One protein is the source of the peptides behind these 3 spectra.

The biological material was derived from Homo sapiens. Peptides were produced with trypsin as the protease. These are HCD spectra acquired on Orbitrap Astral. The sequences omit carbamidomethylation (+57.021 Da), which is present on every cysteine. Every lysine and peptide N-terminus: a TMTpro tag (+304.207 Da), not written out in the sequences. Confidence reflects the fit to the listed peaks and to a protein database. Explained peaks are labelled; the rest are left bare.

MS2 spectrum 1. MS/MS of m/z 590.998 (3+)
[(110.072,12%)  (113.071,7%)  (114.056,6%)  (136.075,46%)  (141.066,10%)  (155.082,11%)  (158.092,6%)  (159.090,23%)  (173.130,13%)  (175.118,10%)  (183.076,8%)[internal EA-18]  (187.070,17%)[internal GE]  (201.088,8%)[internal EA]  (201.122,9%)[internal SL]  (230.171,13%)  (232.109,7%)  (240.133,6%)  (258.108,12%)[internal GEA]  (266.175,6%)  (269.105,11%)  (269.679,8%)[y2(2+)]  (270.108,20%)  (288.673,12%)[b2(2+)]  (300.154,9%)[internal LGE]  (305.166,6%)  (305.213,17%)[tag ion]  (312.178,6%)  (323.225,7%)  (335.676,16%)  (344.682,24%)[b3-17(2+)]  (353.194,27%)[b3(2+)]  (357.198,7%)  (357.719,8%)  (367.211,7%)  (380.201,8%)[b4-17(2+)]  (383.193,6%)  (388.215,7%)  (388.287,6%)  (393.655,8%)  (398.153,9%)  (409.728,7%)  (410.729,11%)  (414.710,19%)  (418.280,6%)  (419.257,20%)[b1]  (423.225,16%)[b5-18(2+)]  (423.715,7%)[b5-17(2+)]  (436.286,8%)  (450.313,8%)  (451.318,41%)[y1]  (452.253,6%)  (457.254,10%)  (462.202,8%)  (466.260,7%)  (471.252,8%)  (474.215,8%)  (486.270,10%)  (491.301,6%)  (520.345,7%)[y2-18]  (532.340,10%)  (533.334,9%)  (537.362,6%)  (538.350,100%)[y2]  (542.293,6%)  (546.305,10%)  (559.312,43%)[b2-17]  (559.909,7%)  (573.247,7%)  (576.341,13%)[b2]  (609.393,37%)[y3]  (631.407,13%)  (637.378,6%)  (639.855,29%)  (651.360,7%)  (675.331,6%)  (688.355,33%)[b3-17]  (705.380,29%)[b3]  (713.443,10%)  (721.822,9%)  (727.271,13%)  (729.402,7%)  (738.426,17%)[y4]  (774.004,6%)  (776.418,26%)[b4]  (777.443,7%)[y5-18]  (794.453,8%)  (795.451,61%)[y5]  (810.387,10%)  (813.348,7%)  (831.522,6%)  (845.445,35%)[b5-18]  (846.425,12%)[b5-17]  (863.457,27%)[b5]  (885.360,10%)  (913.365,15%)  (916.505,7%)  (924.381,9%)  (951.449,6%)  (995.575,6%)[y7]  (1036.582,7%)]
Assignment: NR(cit)EASLGEASK - high

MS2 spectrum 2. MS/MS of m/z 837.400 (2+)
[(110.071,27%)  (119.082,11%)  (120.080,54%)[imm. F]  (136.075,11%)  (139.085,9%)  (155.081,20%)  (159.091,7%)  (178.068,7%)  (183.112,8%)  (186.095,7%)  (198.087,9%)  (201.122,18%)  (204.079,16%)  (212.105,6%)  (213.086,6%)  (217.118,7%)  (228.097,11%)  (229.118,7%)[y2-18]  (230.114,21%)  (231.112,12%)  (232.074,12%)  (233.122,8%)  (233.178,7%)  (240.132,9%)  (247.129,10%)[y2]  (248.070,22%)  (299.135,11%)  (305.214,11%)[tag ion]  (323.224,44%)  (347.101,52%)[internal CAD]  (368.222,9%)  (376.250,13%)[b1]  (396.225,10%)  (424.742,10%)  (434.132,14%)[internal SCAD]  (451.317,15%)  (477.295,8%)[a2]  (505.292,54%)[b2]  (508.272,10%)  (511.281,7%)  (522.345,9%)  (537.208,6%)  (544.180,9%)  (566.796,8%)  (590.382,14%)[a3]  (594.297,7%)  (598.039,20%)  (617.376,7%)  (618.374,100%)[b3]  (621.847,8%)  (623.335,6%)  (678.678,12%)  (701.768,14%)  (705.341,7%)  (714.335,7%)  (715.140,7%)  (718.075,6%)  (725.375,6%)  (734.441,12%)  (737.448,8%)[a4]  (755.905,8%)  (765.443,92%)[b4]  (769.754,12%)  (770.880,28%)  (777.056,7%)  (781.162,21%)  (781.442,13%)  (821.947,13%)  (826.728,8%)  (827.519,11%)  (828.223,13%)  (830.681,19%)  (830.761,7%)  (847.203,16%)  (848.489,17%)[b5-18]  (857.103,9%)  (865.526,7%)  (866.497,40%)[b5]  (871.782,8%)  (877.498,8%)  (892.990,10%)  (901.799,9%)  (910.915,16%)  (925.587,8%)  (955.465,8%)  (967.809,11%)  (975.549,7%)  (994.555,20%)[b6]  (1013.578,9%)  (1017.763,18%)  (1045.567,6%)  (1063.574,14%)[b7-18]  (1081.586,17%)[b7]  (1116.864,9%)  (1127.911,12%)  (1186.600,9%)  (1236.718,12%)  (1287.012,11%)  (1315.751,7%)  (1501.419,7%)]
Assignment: AELFTQSCADLD - very high

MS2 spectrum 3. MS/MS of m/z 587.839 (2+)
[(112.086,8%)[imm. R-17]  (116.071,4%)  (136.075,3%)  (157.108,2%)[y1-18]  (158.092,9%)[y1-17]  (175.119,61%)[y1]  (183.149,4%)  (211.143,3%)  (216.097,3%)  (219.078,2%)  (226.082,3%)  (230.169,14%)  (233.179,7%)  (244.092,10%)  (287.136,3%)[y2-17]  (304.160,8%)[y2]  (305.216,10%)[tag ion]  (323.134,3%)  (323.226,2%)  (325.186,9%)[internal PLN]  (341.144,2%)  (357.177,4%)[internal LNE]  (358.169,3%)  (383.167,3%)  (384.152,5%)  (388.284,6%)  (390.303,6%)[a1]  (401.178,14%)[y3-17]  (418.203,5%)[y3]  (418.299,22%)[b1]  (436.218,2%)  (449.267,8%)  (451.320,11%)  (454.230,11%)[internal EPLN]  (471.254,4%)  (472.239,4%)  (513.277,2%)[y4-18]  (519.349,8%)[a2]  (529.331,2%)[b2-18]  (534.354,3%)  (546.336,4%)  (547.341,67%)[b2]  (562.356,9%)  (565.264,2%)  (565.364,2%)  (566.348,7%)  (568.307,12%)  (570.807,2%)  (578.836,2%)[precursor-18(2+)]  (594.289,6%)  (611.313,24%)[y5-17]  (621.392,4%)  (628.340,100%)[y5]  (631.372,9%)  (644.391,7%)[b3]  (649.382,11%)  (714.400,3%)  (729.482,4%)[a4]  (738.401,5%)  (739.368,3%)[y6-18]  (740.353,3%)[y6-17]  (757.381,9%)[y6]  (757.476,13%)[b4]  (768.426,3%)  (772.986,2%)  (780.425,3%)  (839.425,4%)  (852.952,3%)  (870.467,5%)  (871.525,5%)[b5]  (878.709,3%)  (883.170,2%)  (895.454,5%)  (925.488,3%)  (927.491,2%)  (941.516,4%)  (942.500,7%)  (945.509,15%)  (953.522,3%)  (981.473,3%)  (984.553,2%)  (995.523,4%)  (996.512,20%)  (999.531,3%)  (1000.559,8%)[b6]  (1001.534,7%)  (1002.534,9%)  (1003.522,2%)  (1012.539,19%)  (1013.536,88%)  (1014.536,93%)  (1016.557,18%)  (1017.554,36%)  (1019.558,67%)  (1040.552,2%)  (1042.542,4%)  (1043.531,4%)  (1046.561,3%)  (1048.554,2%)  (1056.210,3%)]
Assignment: LEPLNER - very high

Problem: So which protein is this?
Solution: Spectrin beta chain, non-erythrocytic 1 (SPTBN1, Q01082).